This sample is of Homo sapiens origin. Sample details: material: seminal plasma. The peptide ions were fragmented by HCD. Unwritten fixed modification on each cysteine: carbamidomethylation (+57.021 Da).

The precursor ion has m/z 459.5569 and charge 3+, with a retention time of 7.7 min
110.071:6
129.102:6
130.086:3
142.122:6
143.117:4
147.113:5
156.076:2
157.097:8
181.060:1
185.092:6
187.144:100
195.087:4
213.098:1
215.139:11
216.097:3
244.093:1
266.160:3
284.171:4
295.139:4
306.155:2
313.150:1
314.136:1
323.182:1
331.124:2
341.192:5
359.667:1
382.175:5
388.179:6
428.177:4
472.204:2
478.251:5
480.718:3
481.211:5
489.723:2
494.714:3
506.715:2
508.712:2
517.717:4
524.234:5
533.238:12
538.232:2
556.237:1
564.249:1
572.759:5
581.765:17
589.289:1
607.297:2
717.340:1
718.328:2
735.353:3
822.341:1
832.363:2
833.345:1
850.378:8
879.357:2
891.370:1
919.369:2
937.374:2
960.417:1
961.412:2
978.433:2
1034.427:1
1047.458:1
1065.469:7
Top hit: TIPSQDQEHGHK [0.99]
Modifications: none; Elemental formula: C57H89N19O21; Theoretical neutral mass: 1375.6480 Da; Precursor mass error: +0.6 ppm; Backbone bonds with an ion: 10 of 11; Protein: Semenogelin-2 (SEMG2, Q02383); Position in protein: 451-462; Taxon: Homo sapiens; Observed mass: 1375.649 Da
Marked peaks:
110.071:6 (imm(H))
129.102:6 (y1-H2O)
130.086:3 (y1-NH3)
142.122:6 (n/a)
143.117:4 (n/a)
147.113:5 (y1)
156.076:2 (n/a)
157.097:8 (internal PS-CO)
181.060:1 (n/a)
185.092:6 (internal PS)
187.144:100 (a2)
195.087:4 (internal HG)
213.098:1 (n/a)
215.139:11 (b2)
216.097:3 (internal SQ)
244.093:1 (internal QD)
266.160:3 (y2-H2O)
284.171:4 (y2)
295.139:4 (internal PSQ-H2O)
306.155:2 (n/a)
313.150:1 (internal PSQ)
314.136:1 (n/a)
323.182:1 (y3-H2O)
331.124:2 (internal SQD)
341.192:5 (y3)
359.667:1 (y6-NH3^2)
382.175:5 (n/a)
388.179:6 (y10^3)
428.177:4 (internal PSQD)
472.204:2 (n/a)
478.251:5 (y4)
480.718:3 (y8-H2O^2)
481.211:5 (y8-NH3^2)
489.723:2 (y8^2)
494.714:3 (n/a)
506.715:2 (n/a)
508.712:2 (n/a)
517.717:4 (n/a)
524.234:5 (y9-H2O^2)
533.238:12 (y9^2)
538.232:2 (n/a)
556.237:1 (internal PSQDQ)
564.249:1 (n/a)
572.759:5 (y10-H2O^2)
581.765:17 (y10^2)
589.289:1 (y5-H2O)
607.297:2 (y5)
717.340:1 (y6-H2O)
718.328:2 (y6-NH3)
735.353:3 (y6)
822.341:1 (n/a)
832.363:2 (y7-H2O)
833.345:1 (y7-NH3)
850.378:8 (y7)
879.357:2 (n/a)
891.370:1 (n/a)
919.369:2 (n/a)
937.374:2 (n/a)
960.417:1 (n/a)
961.412:2 (y8-NH3)
978.433:2 (y8)
1034.427:1 (n/a)
1047.458:1 (y9-H2O)
1065.469:7 (y9)